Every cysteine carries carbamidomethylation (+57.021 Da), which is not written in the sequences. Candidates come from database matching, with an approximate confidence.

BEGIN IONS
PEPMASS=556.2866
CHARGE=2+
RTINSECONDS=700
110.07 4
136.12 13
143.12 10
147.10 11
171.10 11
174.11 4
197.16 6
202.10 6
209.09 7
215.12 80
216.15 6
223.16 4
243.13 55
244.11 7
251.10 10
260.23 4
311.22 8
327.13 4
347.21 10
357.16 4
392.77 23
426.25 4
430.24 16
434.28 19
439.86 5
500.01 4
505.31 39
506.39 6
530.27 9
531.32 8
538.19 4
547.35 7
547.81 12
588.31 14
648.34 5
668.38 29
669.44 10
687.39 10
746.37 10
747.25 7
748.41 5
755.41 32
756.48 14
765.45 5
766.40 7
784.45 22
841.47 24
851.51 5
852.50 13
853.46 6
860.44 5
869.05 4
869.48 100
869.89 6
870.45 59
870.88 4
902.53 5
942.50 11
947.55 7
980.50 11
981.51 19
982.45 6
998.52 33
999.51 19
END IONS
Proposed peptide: LENSYASSLK
Confidence: confident
PTMs: none | Calculated mass: 1110.5557 Da | Error: +2.6 ppm | Explained intensity: 60% | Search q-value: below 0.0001 | Protein: Large ribosomal subunit protein uL11 (rpl11, A9A582) | Observed mass: 1110.559 Da | Order taken from the database: none
Interpreted peaks:
- 136.12: imm Y
- 147.10: y1
- 215.12: a2
- 243.13: b2
- 260.23: y2
- 347.21: y3
- 357.16: b3
- 426.25: b4-H2O
- 434.28: y4
- 505.31: y5
- 506.39: y5 13C
- 547.35: precursor-H2O++
- 668.38: y6
- 669.44: y6 13C
- 755.41: y7
- 756.48: y7 13C
- 765.45: b7
- 851.51: y8-H2O
- 852.50: b8 or y8-NH3
- 869.48: y8
- 947.55: b9-H2O
- 980.50: y9-H2O
- 981.51: y9-NH3
- 982.45: y9-NH3 13C
- 998.52: y9
- 999.51: y9 13C

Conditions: Biological source: Nitrosopumilus maritimus SCM1. Conditions of this sample: strain: SCM1; material: whole cells; medium: trace metal clean medium with 1 mM ammonia. The sample was digested using trypsin. Instrument = Orbitrap Fusion. Fragments were measured at unit resolution, so match them within 0.5 m/z.